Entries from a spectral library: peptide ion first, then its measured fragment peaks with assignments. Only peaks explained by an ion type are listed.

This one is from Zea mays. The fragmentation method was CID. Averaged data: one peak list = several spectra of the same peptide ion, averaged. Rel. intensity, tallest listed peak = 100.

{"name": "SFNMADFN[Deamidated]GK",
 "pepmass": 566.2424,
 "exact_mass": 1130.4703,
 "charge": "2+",
 "peaks": {"207.110": [41, "a2+"],"235.100": [8, "b2+"],"262.115": [5, "FN internal"],"319.151": [21, "y3+"],"349.144": [21, "b3+"],"378.123": [9, "DFN[Deamidated] internal"],"432.145": [10, "NMAD internal"],"448.208": [5, "y4-H2O+"],"466.220": [27, "y4+"],"480.185": [10, "b4+"],"581.247": [34, "y5+"],"652.283": [100, "y6+"],"765.304": [8, "y7-H2O+"],"783.321": [75, "y7+"],"784.337": [18, "y7+ isotope"],"879.352": [10, "y8-H2O+"],"880.339": [43, "y8-NH3+"],"897.360": [94, "y8+"]}}
Conf.: secure, 99%